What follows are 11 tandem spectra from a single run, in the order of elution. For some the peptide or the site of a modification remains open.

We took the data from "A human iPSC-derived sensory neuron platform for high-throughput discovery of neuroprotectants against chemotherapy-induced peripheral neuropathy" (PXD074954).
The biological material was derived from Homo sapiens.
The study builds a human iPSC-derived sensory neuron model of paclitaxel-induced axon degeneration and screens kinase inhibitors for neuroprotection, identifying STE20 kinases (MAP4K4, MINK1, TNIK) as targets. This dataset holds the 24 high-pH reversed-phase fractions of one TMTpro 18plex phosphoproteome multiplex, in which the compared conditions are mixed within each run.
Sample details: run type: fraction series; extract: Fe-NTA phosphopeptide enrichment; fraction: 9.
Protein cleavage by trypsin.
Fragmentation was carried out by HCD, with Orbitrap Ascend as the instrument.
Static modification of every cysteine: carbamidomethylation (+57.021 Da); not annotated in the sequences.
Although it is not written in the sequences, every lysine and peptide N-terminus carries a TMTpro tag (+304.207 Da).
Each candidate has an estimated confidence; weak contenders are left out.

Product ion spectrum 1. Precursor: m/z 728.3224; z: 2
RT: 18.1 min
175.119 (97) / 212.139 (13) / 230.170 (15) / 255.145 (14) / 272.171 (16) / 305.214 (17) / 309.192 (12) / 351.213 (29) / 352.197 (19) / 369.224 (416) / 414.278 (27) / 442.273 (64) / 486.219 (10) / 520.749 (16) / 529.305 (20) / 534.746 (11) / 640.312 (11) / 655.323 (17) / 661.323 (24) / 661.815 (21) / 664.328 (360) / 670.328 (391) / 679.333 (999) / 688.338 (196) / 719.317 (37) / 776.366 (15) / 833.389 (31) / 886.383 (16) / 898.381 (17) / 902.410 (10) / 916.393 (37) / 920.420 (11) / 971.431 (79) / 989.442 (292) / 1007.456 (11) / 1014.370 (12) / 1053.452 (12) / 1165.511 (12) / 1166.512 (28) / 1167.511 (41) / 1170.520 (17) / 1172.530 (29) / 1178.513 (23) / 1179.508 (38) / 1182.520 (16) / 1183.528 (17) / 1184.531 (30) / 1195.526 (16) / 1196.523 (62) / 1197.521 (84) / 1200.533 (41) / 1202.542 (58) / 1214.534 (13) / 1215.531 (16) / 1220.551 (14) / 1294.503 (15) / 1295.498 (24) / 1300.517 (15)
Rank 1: HSCSGSS[Phospho]PPR
Conf.: 98%
Lower-ranked matches: nothing close
Calculated monoisotopic mass: 1454.6298 Da
Precursor mass error: +0.3 ppm
Explained intensity: 54%
Protein match: Serine/arginine repetitive matrix protein 2 (SRRM2, Q9UQ35)
Position in protein: 889-898
Peaks accounted for: y1 (175.119), y2 (272.171), y3 (369.224), y9 (1014.370), b1 (442.273), b2 (529.305), b4 (776.366), b5 (833.389), b6 (920.420), y2-NH3 (255.145), y3-H2O (351.213), y3-NH3 (352.197), y9-H3PO4 (916.393), b6-H2O (902.410), b7-H3PO4 (989.442), a1 (414.278), parent-H3PO4²⁺ (679.333), parent-H2O²⁺ (719.317), tag ion (305.214)

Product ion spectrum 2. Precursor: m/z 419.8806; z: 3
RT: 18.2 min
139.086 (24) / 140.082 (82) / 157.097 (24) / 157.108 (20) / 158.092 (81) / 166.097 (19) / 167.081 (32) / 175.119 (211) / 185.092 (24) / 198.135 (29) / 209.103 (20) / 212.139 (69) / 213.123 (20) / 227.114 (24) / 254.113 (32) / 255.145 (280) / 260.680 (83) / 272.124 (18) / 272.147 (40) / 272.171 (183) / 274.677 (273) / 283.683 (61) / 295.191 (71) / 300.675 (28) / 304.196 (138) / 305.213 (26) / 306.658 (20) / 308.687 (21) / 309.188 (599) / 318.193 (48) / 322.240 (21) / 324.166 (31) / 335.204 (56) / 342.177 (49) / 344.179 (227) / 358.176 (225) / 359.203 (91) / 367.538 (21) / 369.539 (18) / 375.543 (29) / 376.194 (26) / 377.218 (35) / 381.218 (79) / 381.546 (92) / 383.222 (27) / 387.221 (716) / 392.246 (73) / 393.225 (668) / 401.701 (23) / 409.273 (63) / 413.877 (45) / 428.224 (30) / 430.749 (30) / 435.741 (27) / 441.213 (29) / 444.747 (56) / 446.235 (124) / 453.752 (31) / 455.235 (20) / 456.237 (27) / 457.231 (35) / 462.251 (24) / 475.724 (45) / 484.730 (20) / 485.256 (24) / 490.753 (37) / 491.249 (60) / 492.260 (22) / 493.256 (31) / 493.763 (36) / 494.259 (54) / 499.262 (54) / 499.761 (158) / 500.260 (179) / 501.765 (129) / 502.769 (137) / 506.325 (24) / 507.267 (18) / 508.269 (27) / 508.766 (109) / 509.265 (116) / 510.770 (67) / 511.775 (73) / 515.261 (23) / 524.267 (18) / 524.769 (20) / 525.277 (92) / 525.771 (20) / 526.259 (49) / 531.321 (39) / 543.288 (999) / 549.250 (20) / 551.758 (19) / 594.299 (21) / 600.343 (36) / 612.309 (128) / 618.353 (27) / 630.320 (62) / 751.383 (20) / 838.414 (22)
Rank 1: SRS[Phospho]PSSPR
Conf.: 99%
Lower-ranked matches: nothing close
Calculated monoisotopic mass: 1256.6199 Da
Precursor mass error: +0.1 ppm
Explained intensity: 53%
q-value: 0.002
Protein match: Mitogen-activated protein kinase kinase kinase 6 (MAP3K6, O95382)
Position in protein: 912-919
Peaks accounted for: y1 (175.119), y2 (272.171), y3 (359.203), y4 (446.235), y5 (543.288), y5²⁺ (272.147), b1 (392.246), b2²⁺ (274.677), b3²⁺ (358.176), y1-H2O (157.108), y1-NH3 (158.092), y2-NH3 (255.145), y3-NH3 (342.177), y4-H2O (428.224), y5-H2O (525.277), y5-NH3 (526.259), y6-H3PO4 (612.309), y6-H3PO4²⁺ (306.658), b2-NH3 (531.321), b3-H3PO4²⁺ (309.188), b5-H2O²⁺ (441.213), b6-H3PO4²⁺ (444.747), b6-H2O²⁺ (484.730), parent-H3PO4³⁺ (387.221), parent-H2O³⁺ (413.877), int PS-CO (157.097), int PS-H2O (167.081), int PS (185.092), int PSS-H2O (254.113), int PSS (272.124), tag ion (305.213)

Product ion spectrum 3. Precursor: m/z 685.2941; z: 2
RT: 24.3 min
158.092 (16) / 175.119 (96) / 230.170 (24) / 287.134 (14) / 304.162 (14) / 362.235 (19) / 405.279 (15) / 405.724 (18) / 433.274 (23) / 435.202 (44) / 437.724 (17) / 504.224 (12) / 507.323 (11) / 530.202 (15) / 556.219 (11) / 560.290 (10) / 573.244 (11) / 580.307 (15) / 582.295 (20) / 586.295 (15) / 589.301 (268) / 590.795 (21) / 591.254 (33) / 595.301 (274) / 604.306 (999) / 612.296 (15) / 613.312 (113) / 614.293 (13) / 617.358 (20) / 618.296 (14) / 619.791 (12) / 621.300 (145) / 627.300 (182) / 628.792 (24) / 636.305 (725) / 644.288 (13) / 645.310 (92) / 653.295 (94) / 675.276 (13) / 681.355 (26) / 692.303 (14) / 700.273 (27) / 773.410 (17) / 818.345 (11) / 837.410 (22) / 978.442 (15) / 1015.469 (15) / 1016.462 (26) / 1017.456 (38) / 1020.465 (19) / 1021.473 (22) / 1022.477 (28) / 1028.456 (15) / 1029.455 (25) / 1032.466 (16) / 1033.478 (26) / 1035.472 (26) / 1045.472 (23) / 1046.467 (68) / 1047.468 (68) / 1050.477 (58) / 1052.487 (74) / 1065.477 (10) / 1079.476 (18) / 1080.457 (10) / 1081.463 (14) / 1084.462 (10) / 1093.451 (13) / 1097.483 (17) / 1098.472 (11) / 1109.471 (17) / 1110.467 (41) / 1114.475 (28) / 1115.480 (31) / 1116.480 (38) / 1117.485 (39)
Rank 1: GAM[Oxidation]TSS[Phospho]MER
Conf.: 75%
Lower-ranked matches: GAM[Oxidation]TS[Phospho]SMER (confidence 20%)
Protein match: Myelin expression factor 2 (MYEF2, Q9P2K5)
Position in protein: 407-415
Peaks accounted for (best match): y1 (175.119), y2 (304.162), y3 (435.202), b1 (362.235), b2 (433.274), b3 (580.307), b4 (681.355), y1-NH3 (158.092), y2-NH3 (287.134), y4-H3PO4 (504.224), y5-H3PO4 (591.254), y6-H3PO4 (692.303), b4-CH4SO (617.358), b6-H3PO4 (837.410), b8-H3PO4 (1097.483), a2 (405.279), parent-H3PO4²⁺ (636.305), parent-CH4SO²⁺ (653.295)

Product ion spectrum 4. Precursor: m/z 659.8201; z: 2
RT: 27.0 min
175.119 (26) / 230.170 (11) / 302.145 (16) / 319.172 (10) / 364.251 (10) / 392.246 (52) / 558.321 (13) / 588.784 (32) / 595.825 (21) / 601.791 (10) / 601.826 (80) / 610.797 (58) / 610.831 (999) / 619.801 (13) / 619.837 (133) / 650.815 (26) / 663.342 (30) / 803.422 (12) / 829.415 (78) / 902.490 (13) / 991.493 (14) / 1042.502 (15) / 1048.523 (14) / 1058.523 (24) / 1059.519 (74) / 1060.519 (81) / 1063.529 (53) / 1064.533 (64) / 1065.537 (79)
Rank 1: SPS[Phospho]ASSVGSR
Conf.: 90%
Lower-ranked matches: nothing close
Calculated monoisotopic mass: 1317.6251 Da
Precursor mass error: +0.5 ppm
Explained intensity: 62%
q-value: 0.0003
Protein match: Transcription intermediary factor 1-alpha (TRIM24, O15164)
Position in protein: 685-694
Peaks accounted for: y1 (175.119), y3 (319.172), y7 (663.342), b1 (392.246), y3-NH3 (302.145), y9-H3PO4 (829.415), b3-H3PO4 (558.321), b6-H3PO4 (803.422), b7-H3PO4 (902.490), a1 (364.251), parent-H3PO4²⁺ (610.831), parent-H2O²⁺ (650.815)

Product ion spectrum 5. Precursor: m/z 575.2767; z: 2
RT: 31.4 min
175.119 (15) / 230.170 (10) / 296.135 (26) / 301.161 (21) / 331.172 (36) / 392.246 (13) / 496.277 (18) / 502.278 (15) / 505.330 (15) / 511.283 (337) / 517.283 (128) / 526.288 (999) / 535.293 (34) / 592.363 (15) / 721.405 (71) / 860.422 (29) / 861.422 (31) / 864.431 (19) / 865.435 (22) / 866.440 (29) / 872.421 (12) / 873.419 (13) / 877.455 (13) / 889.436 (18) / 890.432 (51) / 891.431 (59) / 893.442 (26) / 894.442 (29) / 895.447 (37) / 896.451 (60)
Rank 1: SISESS[Phospho]R
Conf.: 50%
Lower-ranked matches: SISES[Phospho]SR (confidence 45%)
Peaks accounted for (best match): y1 (175.119), b1 (392.246), b2 (505.330), b3 (592.363), b4 (721.405), y3-H3PO4 (331.172), b6-H3PO4 (877.455), parent-H3PO4²⁺ (526.288)

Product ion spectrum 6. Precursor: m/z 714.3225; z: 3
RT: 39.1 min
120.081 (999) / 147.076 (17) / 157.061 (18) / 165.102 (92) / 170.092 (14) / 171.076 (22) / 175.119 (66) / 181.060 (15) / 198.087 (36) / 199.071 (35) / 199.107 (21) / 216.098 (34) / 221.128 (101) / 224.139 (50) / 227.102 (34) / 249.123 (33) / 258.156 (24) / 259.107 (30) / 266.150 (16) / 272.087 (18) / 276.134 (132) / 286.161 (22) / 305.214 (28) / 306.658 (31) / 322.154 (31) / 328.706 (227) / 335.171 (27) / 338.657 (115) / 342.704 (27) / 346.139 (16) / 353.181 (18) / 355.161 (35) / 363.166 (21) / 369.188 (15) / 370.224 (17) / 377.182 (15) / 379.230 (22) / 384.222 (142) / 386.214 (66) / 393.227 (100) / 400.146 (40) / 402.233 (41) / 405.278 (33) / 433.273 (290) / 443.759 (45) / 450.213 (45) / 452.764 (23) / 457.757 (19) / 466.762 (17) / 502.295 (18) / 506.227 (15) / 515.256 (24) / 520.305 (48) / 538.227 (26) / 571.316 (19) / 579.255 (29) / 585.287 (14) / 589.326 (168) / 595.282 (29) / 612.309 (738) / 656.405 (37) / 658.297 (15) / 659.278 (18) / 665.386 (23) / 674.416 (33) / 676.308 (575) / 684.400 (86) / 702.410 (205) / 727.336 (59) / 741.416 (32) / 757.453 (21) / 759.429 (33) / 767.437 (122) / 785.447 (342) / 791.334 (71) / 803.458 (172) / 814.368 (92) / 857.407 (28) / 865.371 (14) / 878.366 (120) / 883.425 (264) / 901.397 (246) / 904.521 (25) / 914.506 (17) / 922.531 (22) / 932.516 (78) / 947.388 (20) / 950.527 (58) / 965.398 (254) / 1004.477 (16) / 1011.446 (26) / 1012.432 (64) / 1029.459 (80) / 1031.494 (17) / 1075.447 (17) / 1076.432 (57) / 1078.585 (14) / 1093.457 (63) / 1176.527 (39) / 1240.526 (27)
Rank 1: QSS[Phospho]LTFQSSDPEQM[Oxidation]R
Conf.: 95%
Lower-ranked matches: nothing close
Calculated monoisotopic mass: 2139.9469 Da
Precursor mass error: -0.6 ppm
Explained intensity: 72%
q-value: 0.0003
Protein match: Cordon-bleu protein-like 1 (COBLL1, Q53SF7)
Position in protein: 1068-1082
Peaks accounted for: y1 (175.119), y2 (322.154), y3 (450.213), y4 (579.255), y5 (676.308), y5²⁺ (338.657), y6 (791.334), y7 (878.366), y8 (965.398), y9 (1093.457), y10 (1240.526), b1 (433.273), b2 (520.305), y2-CH4SO (258.156), y3-CH4SO (386.214), y4-CH4SO (515.256), y5-CH4SO (612.309), y5-H2O (658.297), y5-NH3 (659.278), y5-CH4SO²⁺ (306.658), y6-CH4SO (727.336), y7-CH4SO (814.368), y8-CH4SO (901.397), y8-H2O (947.388), y9-CH4SO (1029.459), y9-H2O (1075.447), y9-NH3 (1076.432), y9-H2O²⁺ (538.227), y10-CH4SO (1176.527), b2-H2O (502.295), b3-H3PO4 (589.326), b4-H3PO4 (702.410), b5-H3PO4 (803.458), b5-H2O (883.425), b6-H3PO4 (950.527), b7-H3PO4 (1078.585), a1 (405.278), int QS-H2O (198.087), int PE-CO (199.107), int QS (216.098), int TF-CO (221.128), int PE (227.102), int TF (249.123), int FQ (276.134), int PEQ (355.161), int FQS (363.166), int TFQ (377.182), imm. F (120.081), tag ion (305.214)

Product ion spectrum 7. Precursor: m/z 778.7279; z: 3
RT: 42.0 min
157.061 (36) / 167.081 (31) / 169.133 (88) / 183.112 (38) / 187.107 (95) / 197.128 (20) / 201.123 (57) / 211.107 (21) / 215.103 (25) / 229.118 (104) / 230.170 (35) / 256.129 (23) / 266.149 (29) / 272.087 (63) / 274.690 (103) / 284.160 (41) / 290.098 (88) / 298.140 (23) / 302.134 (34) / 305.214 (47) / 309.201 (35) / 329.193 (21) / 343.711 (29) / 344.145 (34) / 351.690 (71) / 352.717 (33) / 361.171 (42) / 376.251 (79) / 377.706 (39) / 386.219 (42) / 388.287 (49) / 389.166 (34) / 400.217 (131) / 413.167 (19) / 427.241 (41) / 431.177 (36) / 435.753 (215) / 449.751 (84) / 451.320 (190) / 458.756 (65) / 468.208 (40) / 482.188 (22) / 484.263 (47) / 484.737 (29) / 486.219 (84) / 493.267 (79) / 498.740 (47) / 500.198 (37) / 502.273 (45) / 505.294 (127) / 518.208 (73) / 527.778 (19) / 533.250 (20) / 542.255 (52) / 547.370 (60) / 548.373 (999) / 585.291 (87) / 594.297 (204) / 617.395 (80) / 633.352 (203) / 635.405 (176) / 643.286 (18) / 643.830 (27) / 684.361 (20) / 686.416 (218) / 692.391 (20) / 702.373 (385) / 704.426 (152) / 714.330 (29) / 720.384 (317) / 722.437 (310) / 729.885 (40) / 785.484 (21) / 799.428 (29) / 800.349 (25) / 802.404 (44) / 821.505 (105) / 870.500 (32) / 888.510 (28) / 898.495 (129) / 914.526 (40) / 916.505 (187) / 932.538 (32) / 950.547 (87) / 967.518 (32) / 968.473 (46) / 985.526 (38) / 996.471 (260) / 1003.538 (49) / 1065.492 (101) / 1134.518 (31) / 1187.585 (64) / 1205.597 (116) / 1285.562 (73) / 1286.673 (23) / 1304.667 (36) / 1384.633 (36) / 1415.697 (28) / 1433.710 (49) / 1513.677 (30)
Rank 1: AEQS[Phospho]PVSSDVEVSSPK
Conf.: 99%
Lower-ranked matches: nothing close
Calculated monoisotopic mass: 2333.1649 Da
Precursor mass error: -1.3 ppm
Explained intensity: 61%
Protein match: Zinc finger protein 423 (ZNF423, Q2M1K9)
Position in protein: 601-616
Peaks accounted for: y1 (451.320), y2 (548.373), y2²⁺ (274.690), y3 (635.405), y4 (722.437), y5 (821.505), y6 (950.547), b1 (376.251), b2 (505.294), b3 (633.352), b4 (800.349), b6 (996.471), b9 (1285.562), b10 (1384.633), b11 (1513.677), y3-H2O (617.395), y3-H2O²⁺ (309.201), y4-H2O (704.426), y4-H2O²⁺ (352.717), y6-H2O (932.538), b4-H3PO4 (702.373), b5-H3PO4 (799.428), b6-H3PO4 (898.495), b7-H3PO4 (985.526), b7-H2O (1065.492), b9-H3PO4 (1187.585), b11-H3PO4 (1415.697), a6 (968.473), int PV-CO (169.133), int VS (187.107), int PV (197.128), int VE-CO (201.123), int VE-H2O (211.107), int DV (215.103), int VE (229.118), int PVS-H2O (266.149), int SSD-H2O (272.087), int PVS (284.160), int SSD (290.098), int SDV (302.134), int DVE (344.145), int VSSD (389.166), int SDVE (431.177), int PVSSD (486.219), int PVSSDV (585.291), tag ion (305.214)

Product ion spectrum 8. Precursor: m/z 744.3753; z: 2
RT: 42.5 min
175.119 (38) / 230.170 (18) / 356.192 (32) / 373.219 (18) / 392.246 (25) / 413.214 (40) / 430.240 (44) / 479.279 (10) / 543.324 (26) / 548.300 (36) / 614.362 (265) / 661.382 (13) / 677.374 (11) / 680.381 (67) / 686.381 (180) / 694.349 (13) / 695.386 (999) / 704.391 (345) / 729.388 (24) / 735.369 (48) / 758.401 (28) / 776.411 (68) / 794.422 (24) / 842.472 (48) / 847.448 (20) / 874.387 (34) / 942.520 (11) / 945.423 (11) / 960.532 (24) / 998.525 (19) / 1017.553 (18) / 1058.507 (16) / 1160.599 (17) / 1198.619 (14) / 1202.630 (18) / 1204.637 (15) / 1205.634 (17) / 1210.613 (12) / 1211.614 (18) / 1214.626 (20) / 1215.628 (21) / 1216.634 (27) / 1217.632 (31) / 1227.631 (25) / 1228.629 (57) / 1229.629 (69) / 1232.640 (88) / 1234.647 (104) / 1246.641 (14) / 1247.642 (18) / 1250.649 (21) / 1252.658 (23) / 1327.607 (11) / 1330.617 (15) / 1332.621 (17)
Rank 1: SSS[Phospho]LDALGPTR
Conf.: 95%
Lower-ranked matches: nothing close
Calculated monoisotopic mass: 1486.7353 Da
Precursor mass error: +0.5 ppm
Explained intensity: 58%
Protein match: Uncharacterized protein C1orf198 (C1orf198, Q9H425)
Position in protein: 173-183
Peaks accounted for: y1 (175.119), y3 (373.219), y4 (430.240), y5 (543.324), y6 (614.362), y7 (729.388), y8 (842.472), b1 (392.246), b2 (479.279), b5 (874.387), b6 (945.423), b7 (1058.507), y3-NH3 (356.192), y4-NH3 (413.214), y10-H3PO4 (998.525), b3-H3PO4 (548.300), b4-H3PO4 (661.382), b5-H3PO4 (776.411), b6-H3PO4 (847.448), b7-H3PO4 (960.532), b8-H3PO4 (1017.553), parent-H3PO4²⁺ (695.386), parent-H2O²⁺ (735.369)

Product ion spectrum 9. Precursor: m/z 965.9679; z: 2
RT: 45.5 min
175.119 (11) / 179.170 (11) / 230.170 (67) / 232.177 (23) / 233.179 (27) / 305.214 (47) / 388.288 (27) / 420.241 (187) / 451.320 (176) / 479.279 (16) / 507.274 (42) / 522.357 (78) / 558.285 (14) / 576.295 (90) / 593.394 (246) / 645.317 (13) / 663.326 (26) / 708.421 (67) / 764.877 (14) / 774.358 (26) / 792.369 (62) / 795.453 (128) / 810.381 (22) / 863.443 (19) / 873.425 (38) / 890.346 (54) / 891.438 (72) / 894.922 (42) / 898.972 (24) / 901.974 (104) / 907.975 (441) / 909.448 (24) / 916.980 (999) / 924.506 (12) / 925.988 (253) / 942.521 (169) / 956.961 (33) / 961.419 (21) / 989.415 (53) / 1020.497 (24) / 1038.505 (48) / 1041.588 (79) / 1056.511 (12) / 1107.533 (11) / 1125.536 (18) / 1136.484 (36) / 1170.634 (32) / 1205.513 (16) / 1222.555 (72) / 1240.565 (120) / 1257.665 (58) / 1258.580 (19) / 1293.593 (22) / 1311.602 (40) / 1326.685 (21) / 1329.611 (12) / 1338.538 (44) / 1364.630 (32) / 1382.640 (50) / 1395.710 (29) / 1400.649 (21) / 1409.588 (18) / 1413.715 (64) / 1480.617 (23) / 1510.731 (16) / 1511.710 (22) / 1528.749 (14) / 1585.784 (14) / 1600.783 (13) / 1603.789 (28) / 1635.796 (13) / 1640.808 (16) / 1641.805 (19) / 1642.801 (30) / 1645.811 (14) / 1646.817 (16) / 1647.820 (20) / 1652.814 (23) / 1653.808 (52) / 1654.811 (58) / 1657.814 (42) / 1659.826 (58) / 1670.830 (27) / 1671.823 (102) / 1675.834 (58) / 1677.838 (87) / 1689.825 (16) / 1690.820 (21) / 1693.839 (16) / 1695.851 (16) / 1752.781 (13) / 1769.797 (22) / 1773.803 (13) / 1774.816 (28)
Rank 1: DSS[Phospho]SEVFSDAAK
Conf.: 95%
Lower-ranked matches: nothing close
Calculated monoisotopic mass: 1929.9218 Da
Precursor mass error: -0.3 ppm
Explained intensity: 58%
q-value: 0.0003
Protein match: Rho GTPase-activating protein 21 (ARHGAP21, Q5T5U3)
Position in protein: 923-934
Peaks accounted for: y1 (451.320), y2 (522.357), y3 (593.394), y4 (708.421), y5 (795.453), y6 (942.521), y7 (1041.588), y8 (1170.634), y9 (1257.665), b1 (420.241), b2 (507.274), b5 (890.346), b6 (989.415), b7 (1136.484), b9 (1338.538), b10 (1409.588), b11 (1480.617), y6-H2O (924.506), y10-H3PO4 (1326.685), y11-H3PO4 (1413.715), b3-H3PO4 (576.295), b4-H3PO4 (663.326), b5-H3PO4 (792.369), b6-H3PO4 (891.438), b7-H3PO4 (1038.505), b8-H3PO4 (1125.536), b8-H2O (1205.513), b9-H3PO4 (1240.565), b10-H3PO4 (1311.602), b11-H3PO4 (1382.640), a2 (479.279), a6 (961.419), parent-H3PO4²⁺ (916.980), parent-H2O²⁺ (956.961), tag ion (305.214)

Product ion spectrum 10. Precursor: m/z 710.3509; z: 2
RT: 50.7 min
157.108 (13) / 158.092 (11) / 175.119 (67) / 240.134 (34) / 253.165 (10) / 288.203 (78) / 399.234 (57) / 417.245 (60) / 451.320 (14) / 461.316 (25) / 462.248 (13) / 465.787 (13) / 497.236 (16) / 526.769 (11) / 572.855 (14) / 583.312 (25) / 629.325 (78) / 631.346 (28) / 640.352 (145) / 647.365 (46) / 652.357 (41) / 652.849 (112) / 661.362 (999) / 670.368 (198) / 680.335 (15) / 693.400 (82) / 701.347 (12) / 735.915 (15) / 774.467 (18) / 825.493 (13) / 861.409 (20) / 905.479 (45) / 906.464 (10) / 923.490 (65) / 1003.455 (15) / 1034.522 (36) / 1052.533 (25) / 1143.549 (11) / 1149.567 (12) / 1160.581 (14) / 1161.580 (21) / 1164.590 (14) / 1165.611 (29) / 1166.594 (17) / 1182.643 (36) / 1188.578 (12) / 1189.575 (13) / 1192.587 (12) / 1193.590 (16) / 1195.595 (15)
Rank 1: RYS[Phospho]PDELR
Conf.: 99%
Lower-ranked matches: nothing close
Calculated monoisotopic mass: 1418.6880 Da
Precursor mass error: -0.5 ppm
Explained intensity: 59%
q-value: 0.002
Protein match: PHD finger protein 10 (PHF10, Q8WUB8)
Position in protein: 268-275
Peaks accounted for: y1 (175.119), y2 (288.203), y3 (417.245), y5 (629.325), b1 (461.316), b5 (1003.455), y1-H2O (157.108), y1-NH3 (158.092), y3-H2O (399.234), y7-H3PO4 (861.409), b3-H3PO4 (693.400), b5-H3PO4 (905.479), b6-H3PO4 (1034.522), parent-H3PO4²⁺ (661.362), parent-H2O²⁺ (701.347)

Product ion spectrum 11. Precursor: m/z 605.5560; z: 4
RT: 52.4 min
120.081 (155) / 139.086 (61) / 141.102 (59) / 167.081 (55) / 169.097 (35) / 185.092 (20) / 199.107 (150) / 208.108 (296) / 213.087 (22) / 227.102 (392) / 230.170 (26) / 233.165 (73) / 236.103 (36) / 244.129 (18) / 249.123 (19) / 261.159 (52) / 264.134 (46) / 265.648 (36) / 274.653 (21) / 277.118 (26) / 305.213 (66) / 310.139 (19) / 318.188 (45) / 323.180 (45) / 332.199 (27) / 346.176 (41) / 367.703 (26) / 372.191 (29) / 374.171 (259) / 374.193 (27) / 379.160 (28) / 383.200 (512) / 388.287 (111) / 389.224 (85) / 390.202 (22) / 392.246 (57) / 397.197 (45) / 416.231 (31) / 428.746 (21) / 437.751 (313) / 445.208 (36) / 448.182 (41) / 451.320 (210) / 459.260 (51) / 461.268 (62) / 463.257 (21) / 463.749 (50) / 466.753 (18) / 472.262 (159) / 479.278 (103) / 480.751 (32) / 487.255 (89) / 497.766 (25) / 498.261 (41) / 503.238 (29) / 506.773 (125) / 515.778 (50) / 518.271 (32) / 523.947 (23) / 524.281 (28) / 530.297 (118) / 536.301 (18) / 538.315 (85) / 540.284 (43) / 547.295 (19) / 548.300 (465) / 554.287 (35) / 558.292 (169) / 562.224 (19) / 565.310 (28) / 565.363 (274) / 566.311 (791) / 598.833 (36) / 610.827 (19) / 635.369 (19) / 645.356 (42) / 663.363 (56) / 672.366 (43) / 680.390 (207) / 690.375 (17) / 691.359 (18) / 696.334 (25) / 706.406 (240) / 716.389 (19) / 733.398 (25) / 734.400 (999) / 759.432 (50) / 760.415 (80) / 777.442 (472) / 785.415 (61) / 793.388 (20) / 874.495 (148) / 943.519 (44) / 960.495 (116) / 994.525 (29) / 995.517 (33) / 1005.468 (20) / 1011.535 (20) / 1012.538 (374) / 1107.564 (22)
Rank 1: SSSPAPEFLASS[Phospho]PPDNK
Conf.: 98%
Lower-ranked matches: nothing close
Calculated monoisotopic mass: 2418.1965 Da
Precursor mass error: -0.7 ppm
Explained intensity: 70%
Protein match: FERM, ARHGEF and pleckstrin domain-containing protein 1 (FARP1, Q9Y4F1)
Position in protein: 861-877
Peaks accounted for: y1 (451.320), y2 (565.363), y3 (680.390), y4 (777.442), y4²⁺ (389.224), y5 (874.495), y5²⁺ (437.751), b1 (392.246), b2 (479.278), b3 (566.311), b4 (663.363), b5 (734.400), b7 (960.495), b8 (1107.564), y4-H2O (759.432), y4-NH3 (760.415), y5-H2O²⁺ (428.746), y6-H3PO4 (943.519), y6-H3PO4²⁺ (472.262), y7-H3PO4²⁺ (515.778), b2-H2O (461.268), b3-H2O (548.300), b4-H2O (645.356), b5-H2O (716.389), a3 (538.315), a4 (635.369), a5 (706.406), int PA-CO (141.102), int SP-H2O (167.081), int PA (169.097), int SP (185.092), int PE-CO (199.107), int PD (213.087), int PE (227.102), int FL-CO (233.165), int EF-CO (249.123), int FL (261.159), int EF (277.118), int PPD (310.139), int FLA (332.199), int EFL-H2O (372.191), int PEF (374.171), int EFL (390.202), int APEF (445.208), int PEFL (487.255), int PEFLA (558.292), imm. F (120.081), tag ion (305.213)